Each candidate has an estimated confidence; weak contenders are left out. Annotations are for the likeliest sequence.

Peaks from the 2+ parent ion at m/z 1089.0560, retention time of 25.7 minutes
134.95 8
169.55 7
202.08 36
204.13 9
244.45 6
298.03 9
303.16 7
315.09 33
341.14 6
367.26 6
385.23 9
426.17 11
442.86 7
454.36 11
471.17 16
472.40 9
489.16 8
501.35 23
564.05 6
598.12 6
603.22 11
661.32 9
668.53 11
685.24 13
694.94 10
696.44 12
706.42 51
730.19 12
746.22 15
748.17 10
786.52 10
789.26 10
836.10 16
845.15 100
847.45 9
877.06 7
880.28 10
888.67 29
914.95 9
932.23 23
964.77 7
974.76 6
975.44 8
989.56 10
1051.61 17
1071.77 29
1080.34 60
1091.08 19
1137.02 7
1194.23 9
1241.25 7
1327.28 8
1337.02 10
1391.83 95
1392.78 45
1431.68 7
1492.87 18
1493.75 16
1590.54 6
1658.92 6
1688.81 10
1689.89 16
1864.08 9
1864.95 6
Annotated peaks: y17^2+ = 845.15 | y14 = 1391.83 | prec-H2O^2+ = 1080.34 | y14 13C = 1392.78 | b2 = 202.08 | b3 = 315.09 | y18^2+ = 888.67 | y4 = 501.35 | y19^2+ = 932.23 | y15 = 1492.87 | y10 = 1051.61 | y17-H2O^2+ = 836.10 | y15 13C = 1493.75 | b5-H2O = 471.17 | b7 = 685.24 | y14^2+ = 696.44 | b7-NH3 = 668.53 | y17 = 1688.81 | b8 = 786.52 | b3-NH3 = 298.03 | b4-NH3 = 385.23 | b5 = 489.16 | y2 = 303.16 | y9 = 964.77 | b18-H2O = 1658.92
Sequences that fit: {"SNISSPVTPTAASSSSTTPTRK": "99%"}
Elemental formula: C89H153N27O36
Calculated mass: 2176.0972 Da
Explained intensity: 60%
Cleavages seen: 10 of 21
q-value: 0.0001
Observed mass: 2176.097 Da
Residues the ladder does not order: S1-N2, P6-V7, P9-A12, S14-T18, P19-T20, R21-K22

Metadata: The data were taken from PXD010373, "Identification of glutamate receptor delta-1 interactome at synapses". The sample under study is from Mus musculus. Proteolysis was carried out with trypsin. Acquired on Orbitrap Fusion Lumos with HCD. The fragment scans are low resolution (about ±0.5 m/z).